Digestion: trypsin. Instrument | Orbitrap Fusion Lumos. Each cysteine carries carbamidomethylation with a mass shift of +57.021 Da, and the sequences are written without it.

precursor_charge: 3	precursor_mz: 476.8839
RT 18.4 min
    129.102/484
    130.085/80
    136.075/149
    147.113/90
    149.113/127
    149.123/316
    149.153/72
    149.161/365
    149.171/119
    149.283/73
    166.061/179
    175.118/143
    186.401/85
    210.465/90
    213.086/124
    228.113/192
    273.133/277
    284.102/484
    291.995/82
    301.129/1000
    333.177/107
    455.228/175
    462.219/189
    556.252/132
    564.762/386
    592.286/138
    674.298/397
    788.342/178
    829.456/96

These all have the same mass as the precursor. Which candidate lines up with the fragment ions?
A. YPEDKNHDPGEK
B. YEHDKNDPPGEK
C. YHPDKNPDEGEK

C

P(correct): 99%
Labelled peaks: y1-H2O 129.102, y1-NH3 130.085, Imm-Y 136.075, y1 147.113, internal PD 213.086, a2 273.133, b2 301.129, y3 333.177, y4 462.219, y10-NH3(2+) 556.252, y10(2+) 564.762, y6 674.298, y7 788.342